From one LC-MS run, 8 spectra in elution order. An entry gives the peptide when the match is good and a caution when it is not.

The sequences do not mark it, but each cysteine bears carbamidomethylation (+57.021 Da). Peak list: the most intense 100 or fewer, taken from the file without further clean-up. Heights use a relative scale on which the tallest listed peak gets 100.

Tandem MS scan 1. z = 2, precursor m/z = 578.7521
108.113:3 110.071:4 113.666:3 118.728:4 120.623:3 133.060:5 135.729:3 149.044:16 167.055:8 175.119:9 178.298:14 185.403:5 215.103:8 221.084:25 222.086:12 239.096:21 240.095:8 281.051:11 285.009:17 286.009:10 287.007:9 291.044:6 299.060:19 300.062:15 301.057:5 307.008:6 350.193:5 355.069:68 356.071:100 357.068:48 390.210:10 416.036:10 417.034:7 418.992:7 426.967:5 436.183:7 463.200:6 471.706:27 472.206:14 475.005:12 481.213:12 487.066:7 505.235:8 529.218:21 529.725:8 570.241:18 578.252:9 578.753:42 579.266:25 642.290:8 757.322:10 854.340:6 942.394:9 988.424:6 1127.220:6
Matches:
1. VDANDHDQSR, 0.99
Calculated mass: 1155.4905 Da
Fragment assignments:
y(1) 175.119
y(3) 390.210
y(4) 505.235
y(5) 642.290
y(6) 757.322
y(7)^2 436.183
y(8) 942.394
y(8)^2 471.706
y(9)^2 529.218
b(2) 215.103
y(7)-NH3 854.340
prec-NH3^2 570.241
prec^2 578.753
H immonium 110.071
y(8)^2 iso1 472.206
y(9)^2 iso1 529.725

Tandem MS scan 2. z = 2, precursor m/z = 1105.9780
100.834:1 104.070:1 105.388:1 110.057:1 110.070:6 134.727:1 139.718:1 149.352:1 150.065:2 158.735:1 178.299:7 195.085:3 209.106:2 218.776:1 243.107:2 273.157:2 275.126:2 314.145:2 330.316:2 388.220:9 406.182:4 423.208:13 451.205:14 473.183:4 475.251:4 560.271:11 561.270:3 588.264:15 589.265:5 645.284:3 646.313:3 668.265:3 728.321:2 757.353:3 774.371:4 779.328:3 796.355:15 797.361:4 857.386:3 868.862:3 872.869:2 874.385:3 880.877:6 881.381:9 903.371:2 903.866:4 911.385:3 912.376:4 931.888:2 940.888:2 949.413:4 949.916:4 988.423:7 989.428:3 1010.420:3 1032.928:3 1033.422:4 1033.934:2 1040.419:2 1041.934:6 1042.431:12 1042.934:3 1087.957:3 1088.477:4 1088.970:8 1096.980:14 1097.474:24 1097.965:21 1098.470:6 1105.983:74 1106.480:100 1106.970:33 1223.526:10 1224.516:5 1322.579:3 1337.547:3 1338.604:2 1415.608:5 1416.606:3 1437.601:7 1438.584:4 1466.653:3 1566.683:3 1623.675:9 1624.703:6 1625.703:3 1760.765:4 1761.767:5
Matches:
1. GGQAHHGTQNPSQDQGNSPSGK plus a sodium ion in place of a proton (+21.982 Da), site not determined, 0.90
Fragment assignments:
y(4) 388.220
y(5) 475.251
y(7) 646.313
y(8) 774.371
y(9) 911.385
y(12) 1223.526
y(13) 1337.547
y(15) 1566.683
y(16) 1623.675
y(17) 1760.765
y(17)^2 880.877
y(18)^2 949.413
b(3) 243.107
b(4) 314.145
b(5) 451.205
b(6) 588.264
b(7) 645.284
b(9) 874.385
b(10) 988.423
b(14) 1437.601
b(17)^2 868.862
b(18)^2 912.376
b(21)^2 1032.928
y(3)-H2O 273.157
y(8)-NH3 757.353
y(18)-NH3^2 940.888
b(8)-H2O 728.321
b(18)-H2O^2 903.371
b(18)-NH3^2 903.866
a(5) 423.208
a(6) 560.271
prec-H2O^2 1096.980
prec-NH3^2 1097.474
prec^2 1105.983
internal-HH 275.126
H immonium 110.070
a(6) iso1 561.270
b(6) iso1 589.265
y(17)^2 iso1 881.381
y(18)^2 iso1 949.916
b(10) iso1 989.428
b(21)^2 iso1 1033.422
prec^2 iso1 1106.480
y(17) iso1 1761.767

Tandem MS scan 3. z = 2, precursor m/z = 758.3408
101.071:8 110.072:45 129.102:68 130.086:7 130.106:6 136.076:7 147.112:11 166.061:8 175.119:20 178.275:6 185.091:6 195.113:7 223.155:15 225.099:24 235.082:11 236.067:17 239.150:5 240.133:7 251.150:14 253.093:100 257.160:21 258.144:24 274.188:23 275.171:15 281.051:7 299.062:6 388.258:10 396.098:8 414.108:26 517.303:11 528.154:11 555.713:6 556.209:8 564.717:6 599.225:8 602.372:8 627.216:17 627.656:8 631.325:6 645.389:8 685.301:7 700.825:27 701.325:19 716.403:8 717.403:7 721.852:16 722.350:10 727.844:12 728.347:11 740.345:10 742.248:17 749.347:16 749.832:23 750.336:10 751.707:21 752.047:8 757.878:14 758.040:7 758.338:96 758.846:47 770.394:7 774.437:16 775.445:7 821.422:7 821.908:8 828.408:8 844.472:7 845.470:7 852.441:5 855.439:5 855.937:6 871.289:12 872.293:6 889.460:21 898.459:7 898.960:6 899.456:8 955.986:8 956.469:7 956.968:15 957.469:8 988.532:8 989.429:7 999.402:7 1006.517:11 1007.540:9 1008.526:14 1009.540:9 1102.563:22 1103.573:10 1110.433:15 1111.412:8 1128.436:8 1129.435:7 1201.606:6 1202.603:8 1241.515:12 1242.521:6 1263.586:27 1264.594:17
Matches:
1. DHCN[Deamidated]VDEKEIQK, 0.99
Calculated mass: 1514.6671 Da
Fragment assignments:
y(1) 147.112
y(2) 275.171
y(3) 388.258
y(4) 517.303
y(5) 645.389
y(6) 774.437
y(7) 889.460
y(8) 988.532
y(10) 1263.586
y(11)^2 700.825
b(2) 253.093
b(4) 528.154
b(5) 627.216
b(6) 742.248
b(7) 871.289
b(8) 999.402
b(9) 1128.436
b(9)^2 564.717
b(10) 1241.515
b(11)^2 685.301
y(1)-H2O 129.102
y(1)-NH3 130.086
y(2)-H2O 257.160
y(2)-NH3 258.144
b(2)-H2O 235.082
b(9)-H2O 1110.433
b(9)-NH3 1111.412
b(9)-H2O^2 555.713
b(9)-NH3^2 556.209
a(2) 225.099
a(5) 599.225
prec-H2O^2 749.347
prec-NH3^2 749.832
prec^2 758.338
Q immonium 101.071
H immonium 110.072
y(1)-H2O iso1 130.106
y(11)^2 iso1 701.325
prec-NH3^2 iso1 750.336
prec^2 iso1 758.846
y(6) iso1 775.445
b(7) iso1 872.293
b(9) iso1 1129.435
b(10) iso1 1242.521
y(10) iso1 1264.594

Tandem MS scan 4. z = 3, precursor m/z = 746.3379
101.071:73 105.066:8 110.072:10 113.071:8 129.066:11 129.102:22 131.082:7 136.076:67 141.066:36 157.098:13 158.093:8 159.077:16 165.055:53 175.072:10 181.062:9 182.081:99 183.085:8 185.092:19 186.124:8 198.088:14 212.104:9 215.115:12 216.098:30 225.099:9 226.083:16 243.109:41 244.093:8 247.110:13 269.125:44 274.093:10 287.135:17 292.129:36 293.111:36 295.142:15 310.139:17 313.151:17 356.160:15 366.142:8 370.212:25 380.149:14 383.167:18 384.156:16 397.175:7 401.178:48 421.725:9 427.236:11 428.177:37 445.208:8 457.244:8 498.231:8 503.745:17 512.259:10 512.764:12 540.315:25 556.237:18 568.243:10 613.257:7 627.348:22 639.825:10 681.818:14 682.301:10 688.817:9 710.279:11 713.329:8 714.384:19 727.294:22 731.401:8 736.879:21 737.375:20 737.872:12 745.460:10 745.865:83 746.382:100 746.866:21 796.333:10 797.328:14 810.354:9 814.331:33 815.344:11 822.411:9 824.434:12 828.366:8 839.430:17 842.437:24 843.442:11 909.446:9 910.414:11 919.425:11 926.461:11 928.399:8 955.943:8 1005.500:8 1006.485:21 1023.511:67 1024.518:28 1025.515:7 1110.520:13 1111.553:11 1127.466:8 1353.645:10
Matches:
1. GTQNPSQDQGNSPSGKGISSQY, 0.99
Calculated mass: 2235.9992 Da
Fragment assignments:
y(1) 182.081
y(2) 310.139
y(3) 397.175
y(8) 839.430
y(9) 926.461
y(10) 1023.511
y(10)^2 512.259
b(2) 159.077
b(3) 287.135
b(4) 401.178
b(5) 498.231
b(7) 713.329
b(11) 1127.466
y(2)-H2O 292.129
y(2)-NH3 293.111
y(3)-NH3 380.149
y(10)-H2O 1005.500
y(10)-NH3 1006.485
y(10)-NH3^2 503.745
y(18)-NH3^2 910.414
b(2)-H2O 141.066
b(3)-H2O 269.125
b(4)-H2O 383.167
b(4)-NH3 384.156
b(6)-NH3 568.243
a(2) 131.082
internal-PS-CO 157.098
internal-SS 175.072
internal-PS 185.092
internal-GK 186.124
internal-SQ-H2O 198.088
internal-NP 212.104
internal-QN-CO 215.115
internal-SQ 216.098
internal-QN 243.109
internal-QD 244.093
internal-PSQ-H2O 295.142
internal-PSQ 313.151
internal-PSGK 370.212
internal-PSQD 428.177
internal-PSGKGI 540.315
internal-PSQDQ 556.237
internal-PSQDQG 613.257
Q immonium 101.071
Y immonium 136.076
y(1) iso1 183.085
y(10) iso1 1024.518
y(10) iso2 1025.515

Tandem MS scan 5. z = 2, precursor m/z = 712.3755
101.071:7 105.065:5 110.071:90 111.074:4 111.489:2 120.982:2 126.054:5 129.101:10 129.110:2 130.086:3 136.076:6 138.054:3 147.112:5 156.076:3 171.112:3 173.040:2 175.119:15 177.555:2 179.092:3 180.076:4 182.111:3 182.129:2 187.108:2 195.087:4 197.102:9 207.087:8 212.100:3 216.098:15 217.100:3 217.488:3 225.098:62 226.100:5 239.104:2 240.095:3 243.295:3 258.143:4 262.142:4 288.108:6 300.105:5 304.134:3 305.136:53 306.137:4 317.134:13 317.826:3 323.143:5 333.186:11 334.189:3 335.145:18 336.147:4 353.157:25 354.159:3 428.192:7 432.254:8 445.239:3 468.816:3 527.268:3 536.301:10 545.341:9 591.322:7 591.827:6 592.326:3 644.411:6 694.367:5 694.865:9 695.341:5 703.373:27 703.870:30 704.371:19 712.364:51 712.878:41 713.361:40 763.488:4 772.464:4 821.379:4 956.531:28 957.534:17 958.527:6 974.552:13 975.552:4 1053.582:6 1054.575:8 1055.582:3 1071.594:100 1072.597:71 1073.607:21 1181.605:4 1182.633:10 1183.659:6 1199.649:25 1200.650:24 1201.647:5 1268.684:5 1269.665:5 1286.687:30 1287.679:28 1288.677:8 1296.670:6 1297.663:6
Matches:
1. HSQPW[Oxidation]QVLVASR, 0.75
Fragment assignments:
y(1) 175.119
y(3) 333.186
y(4) 432.254
y(5) 545.341
y(6) 644.411
y(7) 772.464
y(9) 1071.594
y(9)^2 536.301
y(10) 1199.649
y(11) 1286.687
b(2) 225.098
b(3) 353.157
y(8)-H2O 956.531
y(9)-H2O 1053.582
y(9)-NH3 1054.575
y(10)-NH3 1182.633
y(10)-H2O^2 591.322
y(11)-H2O 1268.684
y(11)-NH3 1269.665
b(2)-H2O 207.087
b(3)-H2O 335.145
a(2) 197.102
prec-H2O^2 703.373
prec-NH3^2 703.870
internal-VA 171.112
internal-SQ 216.098
internal-VAS 258.143
internal-QPW[Oxidation] 428.192
Q immonium 101.071
H immonium 110.071
H immonium iso1 111.074
internal-SQ iso1 217.100
b(2) iso1 226.100
y(3) iso1 334.189
b(3)-H2O iso1 336.147
b(3) iso1 354.159
y(10)-H2O^2 iso1 591.827
y(10)-H2O^2 iso2 592.326
prec-NH3^2 iso1 704.371
y(8)-H2O iso1 957.534
y(9)-NH3 iso1 1055.582
y(9) iso1 1072.597
y(9) iso2 1073.607
y(10) iso1 1200.650
y(10) iso2 1201.647

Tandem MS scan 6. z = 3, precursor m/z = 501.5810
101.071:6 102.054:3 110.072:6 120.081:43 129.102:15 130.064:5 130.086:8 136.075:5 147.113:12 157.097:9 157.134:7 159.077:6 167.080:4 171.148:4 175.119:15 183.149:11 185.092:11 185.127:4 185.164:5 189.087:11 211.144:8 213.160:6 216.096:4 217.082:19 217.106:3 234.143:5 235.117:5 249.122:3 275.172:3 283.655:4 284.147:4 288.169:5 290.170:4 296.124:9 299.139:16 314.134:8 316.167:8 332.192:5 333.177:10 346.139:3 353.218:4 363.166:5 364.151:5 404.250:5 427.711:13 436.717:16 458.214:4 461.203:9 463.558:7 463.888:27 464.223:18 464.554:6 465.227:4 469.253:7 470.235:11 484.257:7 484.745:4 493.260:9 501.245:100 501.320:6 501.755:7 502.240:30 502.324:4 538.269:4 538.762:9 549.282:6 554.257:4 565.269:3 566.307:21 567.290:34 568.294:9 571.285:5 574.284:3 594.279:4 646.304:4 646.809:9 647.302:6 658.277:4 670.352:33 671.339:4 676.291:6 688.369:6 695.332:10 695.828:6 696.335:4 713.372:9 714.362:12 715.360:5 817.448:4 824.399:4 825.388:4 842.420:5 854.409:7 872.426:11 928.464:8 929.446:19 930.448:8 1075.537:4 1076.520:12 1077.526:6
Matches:
1. LPSEFSQFPHGQ[Deamidated]K, 0.40
2. LPSEFSQ[Deamidated]FPHGQK, 0.35
Positional isomers that this scan does not fully resolve.
Fragment assignments for the first candidate:
y(1) 147.113
y(3) 333.177
y(4) 470.235
y(5) 567.290
y(5)^2 284.147
y(6) 714.362
y(7) 842.420
y(8) 929.446
y(9) 1076.520
y(9)^2 538.762
y(11)^2 646.809
y(12)^2 695.332
y(12)^3 463.888
b(2) 211.144
b(5) 574.284
y(1)-H2O 129.102
y(1)-NH3 130.086
y(7)-NH3 825.388
y(10)-H2O^2 594.279
a(2) 183.149
internal-PSE-H2O 296.124
internal-PSE 314.134
internal-SEF-H2O 346.139
internal-FSQ 363.166
internal-SEF 364.151
internal-PSEF 461.203
internal-PSEFSQ 676.291
Q immonium 101.071
E immonium 102.054
H immonium 110.072
F immonium 120.081
y(12)^3 iso1 464.223
y(12)^3 iso2 464.554
y(5) iso1 568.294
y(12)^2 iso1 695.828
y(12)^2 iso2 696.335
y(6) iso1 715.360
y(8) iso1 930.448
y(9) iso1 1077.526

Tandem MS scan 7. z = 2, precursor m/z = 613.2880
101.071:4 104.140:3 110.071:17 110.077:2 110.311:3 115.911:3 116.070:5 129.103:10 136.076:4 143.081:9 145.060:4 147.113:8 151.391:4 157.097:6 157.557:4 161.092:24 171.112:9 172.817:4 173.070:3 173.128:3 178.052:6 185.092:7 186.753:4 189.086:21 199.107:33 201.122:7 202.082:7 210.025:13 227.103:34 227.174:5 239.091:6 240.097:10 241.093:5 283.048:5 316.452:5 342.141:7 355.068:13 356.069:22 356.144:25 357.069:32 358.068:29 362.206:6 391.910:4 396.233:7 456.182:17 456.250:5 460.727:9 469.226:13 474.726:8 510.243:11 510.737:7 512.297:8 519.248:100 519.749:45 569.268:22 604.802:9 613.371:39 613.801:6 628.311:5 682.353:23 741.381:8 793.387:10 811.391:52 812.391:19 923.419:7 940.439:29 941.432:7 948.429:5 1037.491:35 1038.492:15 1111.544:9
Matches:
1. TSPEELLNDHA, 0.99
Calculated mass: 1224.5622 Da
Fragment assignments:
y(3) 342.141
y(4) 456.182
y(5) 569.268
y(6) 682.353
y(7) 811.391
y(8) 940.439
y(9) 1037.491
y(9)^2 519.248
b(2) 189.086
y(7)-H2O 793.387
y(8)-NH3 923.419
y(9)-H2O^2 510.243
y(9)-NH3^2 510.737
a(2) 161.092
internal-SP-CO 157.097
internal-SP 185.092
internal-PE-CO 199.107
internal-PE 227.103
internal-LL 227.174
internal-PEE 356.144
internal-PEEL 469.226
H immonium 110.071
y(9)^2 iso1 519.749
y(7) iso1 812.391
y(9) iso1 1038.492

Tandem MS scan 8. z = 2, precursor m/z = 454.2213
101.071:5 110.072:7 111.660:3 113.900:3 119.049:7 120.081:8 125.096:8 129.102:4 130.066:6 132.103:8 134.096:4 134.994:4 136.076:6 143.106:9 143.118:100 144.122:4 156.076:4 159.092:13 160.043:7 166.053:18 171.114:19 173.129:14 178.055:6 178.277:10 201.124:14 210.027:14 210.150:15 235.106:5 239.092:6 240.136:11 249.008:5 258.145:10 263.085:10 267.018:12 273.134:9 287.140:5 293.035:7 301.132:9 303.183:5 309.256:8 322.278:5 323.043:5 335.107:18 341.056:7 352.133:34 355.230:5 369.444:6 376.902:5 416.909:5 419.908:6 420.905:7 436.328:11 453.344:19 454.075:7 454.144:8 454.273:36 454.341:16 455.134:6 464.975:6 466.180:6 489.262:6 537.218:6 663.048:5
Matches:
1. GISLANWM[Oxidation], 0.98
Calculated mass: 906.4269 Da
Fragment assignments:
y(1) 166.053
y(2) 352.133
y(3) 466.180
y(4) 537.218
b(2) 171.114
b(3) 258.145
b(3)-H2O 240.136
a(2) 143.118
W immonium 159.092
a(2) iso1 144.122

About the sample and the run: The sample was obtained from Homo sapiens. Experimental condition: material: sperm; extract: acid-extracted protamines, gel bands of protamine 1 and 2. Cleaved with trypsin. Note that the instrument was Orbitrap Fusion Lumos.